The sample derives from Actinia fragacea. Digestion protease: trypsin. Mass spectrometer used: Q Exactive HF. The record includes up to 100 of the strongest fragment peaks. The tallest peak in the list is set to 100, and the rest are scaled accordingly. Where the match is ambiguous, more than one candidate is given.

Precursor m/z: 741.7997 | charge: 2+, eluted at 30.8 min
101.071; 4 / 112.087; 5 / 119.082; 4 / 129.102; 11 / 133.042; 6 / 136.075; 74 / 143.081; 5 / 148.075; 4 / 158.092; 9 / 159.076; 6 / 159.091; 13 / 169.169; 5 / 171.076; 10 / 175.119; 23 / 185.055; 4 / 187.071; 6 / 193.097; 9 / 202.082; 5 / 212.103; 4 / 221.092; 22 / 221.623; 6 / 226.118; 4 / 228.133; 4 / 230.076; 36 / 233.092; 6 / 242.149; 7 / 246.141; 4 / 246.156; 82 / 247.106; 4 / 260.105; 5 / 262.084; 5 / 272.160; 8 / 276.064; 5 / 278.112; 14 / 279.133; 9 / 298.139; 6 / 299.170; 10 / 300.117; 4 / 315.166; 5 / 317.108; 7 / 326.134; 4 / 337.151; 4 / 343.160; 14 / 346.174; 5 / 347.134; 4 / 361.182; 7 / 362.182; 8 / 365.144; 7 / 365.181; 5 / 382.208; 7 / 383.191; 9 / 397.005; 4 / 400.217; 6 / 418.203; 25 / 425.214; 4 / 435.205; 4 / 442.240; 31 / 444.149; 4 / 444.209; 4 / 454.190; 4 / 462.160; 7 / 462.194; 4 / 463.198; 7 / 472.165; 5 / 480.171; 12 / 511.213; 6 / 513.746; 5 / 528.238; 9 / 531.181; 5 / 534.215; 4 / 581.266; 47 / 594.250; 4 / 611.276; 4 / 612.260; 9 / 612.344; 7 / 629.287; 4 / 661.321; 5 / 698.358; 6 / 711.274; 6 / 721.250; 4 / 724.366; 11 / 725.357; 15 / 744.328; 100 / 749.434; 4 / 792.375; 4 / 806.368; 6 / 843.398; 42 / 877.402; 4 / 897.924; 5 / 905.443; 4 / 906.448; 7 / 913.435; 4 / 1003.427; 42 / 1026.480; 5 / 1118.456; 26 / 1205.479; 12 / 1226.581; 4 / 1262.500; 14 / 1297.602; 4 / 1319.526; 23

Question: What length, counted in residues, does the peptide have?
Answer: Number of residues: 13.

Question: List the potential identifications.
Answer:
#1 YGGSDC(cam)VYYGDAR - almost certain

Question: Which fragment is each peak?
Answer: Imm-R-NH3 112.087; Imm-C(cam) 133.042; Imm-Y 136.075; y1-NH3 158.092; int. DA-CO 159.076; y1 175.119; int. DA 187.071; a2 193.097; int. GGS 202.082; b2 221.092; y2 246.156; b3-H2O 260.105; int. DC(cam) 276.064; b3 278.112; int. GGSD 317.108; a4 337.151; b4-H2O 347.134; y3 361.182; b4 365.144; y4 418.203; b5-H2O 462.160; b5 480.171; y5 581.266; y6 744.328; y7 843.398; y8 1003.427; y9 1118.456; y10 1205.479; y11 1262.500; y12 1319.526

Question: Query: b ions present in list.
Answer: b2, b3, b4 and b5.